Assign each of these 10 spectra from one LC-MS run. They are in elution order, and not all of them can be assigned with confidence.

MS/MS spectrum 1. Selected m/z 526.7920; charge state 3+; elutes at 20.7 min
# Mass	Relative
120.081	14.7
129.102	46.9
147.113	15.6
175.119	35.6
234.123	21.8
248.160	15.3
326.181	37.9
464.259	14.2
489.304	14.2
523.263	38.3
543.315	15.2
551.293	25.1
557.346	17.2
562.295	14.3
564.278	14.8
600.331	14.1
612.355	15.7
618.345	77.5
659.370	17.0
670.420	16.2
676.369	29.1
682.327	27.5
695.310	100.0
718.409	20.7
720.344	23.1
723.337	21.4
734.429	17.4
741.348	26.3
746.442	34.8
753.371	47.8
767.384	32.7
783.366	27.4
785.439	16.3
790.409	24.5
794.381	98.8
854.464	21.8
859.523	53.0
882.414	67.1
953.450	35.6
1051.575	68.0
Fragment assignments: no ion series assigned
Proposed peptide: no confident match
Some peaks fit a peptide that may have been co-isolated: VAEAMSAAFR/2 at m/z 526.76, with 175.119 y1; 464.259 y4; 551.293 y5; 753.371 y7; 882.414 y8; 953.450 y9

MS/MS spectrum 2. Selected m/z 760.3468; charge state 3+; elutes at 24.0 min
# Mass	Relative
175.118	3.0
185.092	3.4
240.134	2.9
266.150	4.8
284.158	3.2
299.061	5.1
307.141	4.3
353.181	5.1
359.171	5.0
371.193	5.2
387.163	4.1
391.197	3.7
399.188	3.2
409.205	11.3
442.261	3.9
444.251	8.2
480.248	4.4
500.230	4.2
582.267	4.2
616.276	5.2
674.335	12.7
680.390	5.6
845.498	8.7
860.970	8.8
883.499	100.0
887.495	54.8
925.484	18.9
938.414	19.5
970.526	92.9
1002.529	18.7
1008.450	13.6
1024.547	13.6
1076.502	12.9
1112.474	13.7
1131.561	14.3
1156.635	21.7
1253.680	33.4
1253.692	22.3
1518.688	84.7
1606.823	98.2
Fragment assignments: no ion series assigned
Proposed peptide: not identified

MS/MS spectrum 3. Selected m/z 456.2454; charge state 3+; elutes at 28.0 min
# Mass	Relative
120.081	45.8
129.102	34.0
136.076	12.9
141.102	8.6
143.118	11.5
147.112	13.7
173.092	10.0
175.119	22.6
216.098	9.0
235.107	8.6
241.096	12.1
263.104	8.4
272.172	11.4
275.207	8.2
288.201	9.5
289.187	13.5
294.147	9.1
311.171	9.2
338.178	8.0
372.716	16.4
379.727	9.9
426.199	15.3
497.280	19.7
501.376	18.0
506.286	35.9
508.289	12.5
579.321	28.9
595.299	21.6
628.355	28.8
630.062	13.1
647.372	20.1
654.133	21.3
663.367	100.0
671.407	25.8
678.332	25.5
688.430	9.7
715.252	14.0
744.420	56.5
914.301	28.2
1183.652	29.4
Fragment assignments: 744.420 b8; 129.102 y1-H2O; 372.716 b8++; 147.112 y1; 143.118 a2; 311.171 b4-H2O; 294.147 y2
Proposed peptide: VAGTLSKSTEVM[Oxidation]K, 30%

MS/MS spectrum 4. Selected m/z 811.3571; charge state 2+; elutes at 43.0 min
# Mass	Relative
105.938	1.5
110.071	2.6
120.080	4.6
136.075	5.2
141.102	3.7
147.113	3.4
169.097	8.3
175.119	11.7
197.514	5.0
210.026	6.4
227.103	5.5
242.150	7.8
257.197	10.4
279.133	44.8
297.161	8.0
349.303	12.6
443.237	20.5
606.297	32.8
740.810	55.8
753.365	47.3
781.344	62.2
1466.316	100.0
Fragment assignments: no ion series assigned
Proposed peptide: unknown

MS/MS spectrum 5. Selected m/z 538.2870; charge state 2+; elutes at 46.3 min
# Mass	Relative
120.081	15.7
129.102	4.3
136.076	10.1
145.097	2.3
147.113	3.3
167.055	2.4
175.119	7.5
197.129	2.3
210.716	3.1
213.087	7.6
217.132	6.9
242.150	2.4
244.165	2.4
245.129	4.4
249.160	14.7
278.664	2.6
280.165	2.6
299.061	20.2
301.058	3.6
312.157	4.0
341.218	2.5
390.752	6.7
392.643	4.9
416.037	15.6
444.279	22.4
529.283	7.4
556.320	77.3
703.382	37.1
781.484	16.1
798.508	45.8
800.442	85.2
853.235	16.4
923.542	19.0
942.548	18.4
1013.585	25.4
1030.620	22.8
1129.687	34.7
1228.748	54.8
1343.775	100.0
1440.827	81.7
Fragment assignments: 800.442 y7; 556.320 y5; 703.382 y6; 120.081 imm(F); 175.119 y1; 529.283 precursor-H2O++; 278.664 y5++
Proposed peptide: AGFPFPVNAR, 75%
Likely co-fragmented peptide: ATPDVVAAYRPLLAR/3 at m/z 538.31, with 1030.620 y9; 1129.687 y10; 1228.748 y11; 1343.775 y12; 1440.827 y13

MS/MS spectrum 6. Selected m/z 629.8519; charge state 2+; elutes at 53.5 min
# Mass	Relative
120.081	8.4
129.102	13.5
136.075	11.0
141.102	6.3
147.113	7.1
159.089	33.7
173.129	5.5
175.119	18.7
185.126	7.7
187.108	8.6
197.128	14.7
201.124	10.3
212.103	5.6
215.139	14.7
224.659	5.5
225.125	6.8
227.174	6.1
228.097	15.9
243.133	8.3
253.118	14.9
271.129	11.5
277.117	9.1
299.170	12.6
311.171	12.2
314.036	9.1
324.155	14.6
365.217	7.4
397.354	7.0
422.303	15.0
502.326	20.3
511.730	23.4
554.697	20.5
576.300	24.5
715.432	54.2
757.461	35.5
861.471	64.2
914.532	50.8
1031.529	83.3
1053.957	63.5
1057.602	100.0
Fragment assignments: no ion series assigned
Proposed peptide: none found

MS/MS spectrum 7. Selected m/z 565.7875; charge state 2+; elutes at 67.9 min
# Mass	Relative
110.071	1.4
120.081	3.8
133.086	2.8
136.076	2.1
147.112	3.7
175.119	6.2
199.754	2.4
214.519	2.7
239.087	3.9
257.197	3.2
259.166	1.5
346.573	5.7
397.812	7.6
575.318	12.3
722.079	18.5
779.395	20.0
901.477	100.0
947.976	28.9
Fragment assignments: no ion series assigned
Proposed peptide: not identified

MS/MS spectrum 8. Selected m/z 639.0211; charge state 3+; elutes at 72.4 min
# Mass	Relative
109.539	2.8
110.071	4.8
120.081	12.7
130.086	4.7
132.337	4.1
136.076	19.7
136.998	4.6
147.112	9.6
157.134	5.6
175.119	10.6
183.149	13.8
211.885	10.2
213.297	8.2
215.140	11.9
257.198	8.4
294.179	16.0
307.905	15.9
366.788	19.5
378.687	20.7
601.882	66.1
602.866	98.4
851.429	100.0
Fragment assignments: no ion series assigned
Proposed peptide: unknown

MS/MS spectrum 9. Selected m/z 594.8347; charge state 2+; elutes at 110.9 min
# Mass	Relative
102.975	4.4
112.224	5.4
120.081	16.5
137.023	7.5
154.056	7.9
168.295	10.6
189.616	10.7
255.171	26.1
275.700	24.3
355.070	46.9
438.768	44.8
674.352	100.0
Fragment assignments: 674.352 y6
Proposed peptide: RVKMGSVQQR, 50%

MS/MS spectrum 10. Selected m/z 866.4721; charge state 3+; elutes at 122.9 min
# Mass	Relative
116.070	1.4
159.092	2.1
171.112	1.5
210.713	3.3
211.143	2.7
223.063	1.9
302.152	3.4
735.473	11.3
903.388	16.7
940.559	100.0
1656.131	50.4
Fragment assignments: 940.559 y9; 903.388 b8; 211.143 internal-IP; 171.112 internal-VA
Proposed peptide: TSIEDLDELSSLLQIPLVAGTINR, 60%

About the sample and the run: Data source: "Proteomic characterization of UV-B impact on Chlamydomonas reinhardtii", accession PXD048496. organism=Chlamydomonas reinhardtii. The digesting enzyme was trypsin. The mass spectrometer was Q Exactive HF.